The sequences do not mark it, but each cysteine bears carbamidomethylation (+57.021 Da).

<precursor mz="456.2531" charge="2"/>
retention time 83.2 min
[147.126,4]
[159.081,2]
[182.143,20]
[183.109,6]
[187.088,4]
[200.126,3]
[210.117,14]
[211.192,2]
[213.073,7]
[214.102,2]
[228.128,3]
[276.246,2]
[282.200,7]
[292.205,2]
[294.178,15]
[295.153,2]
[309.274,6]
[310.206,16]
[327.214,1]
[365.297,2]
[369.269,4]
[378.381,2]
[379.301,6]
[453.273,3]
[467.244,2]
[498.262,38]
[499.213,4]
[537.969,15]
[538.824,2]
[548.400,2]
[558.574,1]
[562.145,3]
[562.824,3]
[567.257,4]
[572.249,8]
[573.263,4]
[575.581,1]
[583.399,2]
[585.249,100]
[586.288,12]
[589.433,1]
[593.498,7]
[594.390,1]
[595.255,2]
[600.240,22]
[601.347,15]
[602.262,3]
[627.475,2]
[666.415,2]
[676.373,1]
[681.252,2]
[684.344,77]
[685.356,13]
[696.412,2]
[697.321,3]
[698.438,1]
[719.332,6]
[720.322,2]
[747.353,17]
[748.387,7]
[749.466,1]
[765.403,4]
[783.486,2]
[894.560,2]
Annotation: b2-H2O at 210.117 | b2 at 228.128 | y2 at 294.178 | b3 at 327.214 | y4 at 498.262 | y6 at 684.344 | y6+i at 685.356 | b7-H2O at 747.353 | b7-NH3 at 748.387 | b7 at 765.403
Best hit: QVVSGFFK
Conf.: 99%
Mods: none; Calculated mass: 910.4913 Da; Backbone bonds with an ion: 5 of 7; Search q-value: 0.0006; Measured neutral mass: 910.492 Da; Residues whose order the peaks leave open: Q1-V2, G5-F6

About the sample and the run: The protein sample was treated with trypsin for digestion. Precursors were fragmented using CID.